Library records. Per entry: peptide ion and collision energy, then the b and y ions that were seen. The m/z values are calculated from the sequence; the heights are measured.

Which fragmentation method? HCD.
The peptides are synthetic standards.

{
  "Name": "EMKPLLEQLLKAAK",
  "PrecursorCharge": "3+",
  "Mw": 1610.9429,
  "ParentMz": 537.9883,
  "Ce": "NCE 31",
  "mz": [147.113,218.150,261.090,265.687,289.187,322.229,386.258,389.185,417.282,450.779,485.257,507.321,530.366,541.799,563.863,599.322,612.390,643.450,676.437,697.907,712.406,733.426,741.957,771.509,841.449,900.551,969.507,1013.635,1126.719,1195.676,1223.772],
  "i": [19,8,4,4,18,6,9,2,22,8,2,10,50,1,7,5,100,37,23,2,6,6,2,20,7,15,4,9,1,2,1],
  "ann": ["y(1)+","y(2)+","b(2)+","y(5)++","y(3)+","y(6)++","y(7)++","b(3)+","y(4)+","y(8)++","b(8)++","y(9)++","y(5)+","b(9)++","y(10)++","b(5)+","y(11)++","y(6)+","y(12)++","b(12)++","b(6)+","b(13)++","y(13)++","y(7)+","b(7)+","y(8)+","b(8)+","y(9)+","y(10)+","b(10)+","y(11)+"]
}

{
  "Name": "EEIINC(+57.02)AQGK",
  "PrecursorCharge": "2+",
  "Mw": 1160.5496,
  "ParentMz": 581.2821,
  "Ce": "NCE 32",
  "mz": [147.113,204.134,259.092,332.193,339.155,372.177,395.697,403.230,452.239,485.261,563.261,677.304,790.388,903.472,1032.514],
  "i": [3,16,54,14,1,14,3,16,2,1,28,100,61,25,2],
  "ann": ["y(1)+","y(2)+","b(2)+","y(3)+","y(6)++","b(3)+","y(7)++","y(4)+","y(8)++","b(4)+","y(5)+","y(6)+","y(7)+","y(8)+","y(9)+"]
}

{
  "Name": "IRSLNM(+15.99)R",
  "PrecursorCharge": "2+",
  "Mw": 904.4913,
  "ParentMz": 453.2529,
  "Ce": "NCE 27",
  "mz": [175.119,270.192,357.224,366.197,396.711,470.309,549.281,584.352,636.313,731.387],
  "i": [85,33,10,12,12,14,23,65,100,38],
  "ann": ["y(1)+","b(2)+","b(3)+","b(6)++","y(6)++","b(4)+","y(4)+","b(5)+","y(5)+","b(6)+"]
}

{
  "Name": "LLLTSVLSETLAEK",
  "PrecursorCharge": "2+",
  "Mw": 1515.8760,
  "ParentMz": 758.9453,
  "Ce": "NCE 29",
  "mz": [147.113,227.175,276.155,340.259,347.193,441.307,460.277,561.324,589.319,690.367,777.399,890.483,989.551,1076.583,1177.631,1290.715],
  "i": [23,100,6,20,8,11,5,11,4,17,53,62,24,43,48,29],
  "ann": ["y(1)+","b(2)+","y(2)+","b(3)+","y(3)+","b(4)+","y(4)+","y(5)+","y(11)++","y(6)+","y(7)+","y(8)+","y(9)+","y(10)+","y(11)+","y(12)+"]
}

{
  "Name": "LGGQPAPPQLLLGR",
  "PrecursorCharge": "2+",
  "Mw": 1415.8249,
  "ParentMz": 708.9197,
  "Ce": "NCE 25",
  "mz": [171.113,175.119,228.134,232.140,345.224,356.193,398.756,447.282,453.246,458.309,482.801,524.283,531.327,571.393,595.356,621.336,623.867,652.378,699.451,718.388,796.504,846.447,893.557,959.531,964.594,1061.647,1072.615,1185.699,1189.705,1242.720,1246.727,1303.748],
  "i": [8,1,3,7,5,57,1,23,3,3,1,26,31,2,2,1,1,1,1,1,4,1,61,1,7,100,2,2,1,1,1,1],
  "ann": ["b(2)+","y(1)+","b(3)+","y(2)+","y(3)+","b(4)+","y(7)++","y(8)++","b(5)+","y(4)+","y(9)++","b(6)+","y(10)++","y(5)+","y(11)++","b(7)+","y(12)++","y(13)++","y(6)+","b(8)+","y(7)+","b(9)+","y(8)+","b(10)+","y(9)+","y(10)+","b(11)+","b(12)+","y(11)+","b(13)+","y(12)+","y(13)+"]
}